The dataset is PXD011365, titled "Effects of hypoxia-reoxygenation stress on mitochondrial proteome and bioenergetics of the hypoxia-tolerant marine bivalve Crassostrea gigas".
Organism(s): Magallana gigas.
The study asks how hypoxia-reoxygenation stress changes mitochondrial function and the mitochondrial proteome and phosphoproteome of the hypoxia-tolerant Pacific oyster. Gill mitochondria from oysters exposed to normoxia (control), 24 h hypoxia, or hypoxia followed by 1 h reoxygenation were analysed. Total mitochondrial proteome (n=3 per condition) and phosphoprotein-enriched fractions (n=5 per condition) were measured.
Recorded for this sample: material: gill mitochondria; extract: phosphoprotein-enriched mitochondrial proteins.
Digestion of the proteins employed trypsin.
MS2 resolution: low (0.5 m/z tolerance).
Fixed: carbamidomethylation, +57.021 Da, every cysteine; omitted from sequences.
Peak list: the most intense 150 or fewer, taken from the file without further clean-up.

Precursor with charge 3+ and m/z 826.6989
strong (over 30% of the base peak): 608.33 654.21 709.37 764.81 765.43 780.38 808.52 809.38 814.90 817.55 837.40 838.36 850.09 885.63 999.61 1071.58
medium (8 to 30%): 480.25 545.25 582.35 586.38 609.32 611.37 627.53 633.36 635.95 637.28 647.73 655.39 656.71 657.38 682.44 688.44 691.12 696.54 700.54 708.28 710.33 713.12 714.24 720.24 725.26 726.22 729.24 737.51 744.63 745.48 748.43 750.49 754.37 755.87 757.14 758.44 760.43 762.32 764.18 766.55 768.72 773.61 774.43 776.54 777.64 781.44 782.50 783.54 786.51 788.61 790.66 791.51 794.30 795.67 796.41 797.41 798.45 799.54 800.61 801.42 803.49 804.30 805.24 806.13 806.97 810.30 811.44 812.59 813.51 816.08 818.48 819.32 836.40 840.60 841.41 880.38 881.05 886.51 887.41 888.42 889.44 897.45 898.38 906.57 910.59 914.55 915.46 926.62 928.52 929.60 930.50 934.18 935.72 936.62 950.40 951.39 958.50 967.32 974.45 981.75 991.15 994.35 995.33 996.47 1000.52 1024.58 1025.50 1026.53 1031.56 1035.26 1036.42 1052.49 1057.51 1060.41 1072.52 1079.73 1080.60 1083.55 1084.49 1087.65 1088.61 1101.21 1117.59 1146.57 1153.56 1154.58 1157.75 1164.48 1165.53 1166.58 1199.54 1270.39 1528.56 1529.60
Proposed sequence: VAMDQSGFDTFAEEIGATQDSMK 0.99
Monoisotopic mass: 2477.0727 Da
Error: +0.9 ppm
Bonds covered: 16 of 22
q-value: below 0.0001
Ion assignments:
480.25: y4
545.25: b5
608.33: y5
609.32: y5 isotope
635.95: b12++
700.54: b13++
709.37: y6
710.33: y6 isotope
764.81: b14++ or y14++
780.38: y7
781.44: y7 isotope
836.40: b8
837.40: y8
838.36: y8 isotope
850.09: b16++
885.63: b17++
950.40: y9
1031.56: y19++
1052.49: b10
1057.51: b20++
1101.21: b21++
1166.58: b22++
1199.54: b11
1528.56: b14
1529.60: b14 isotope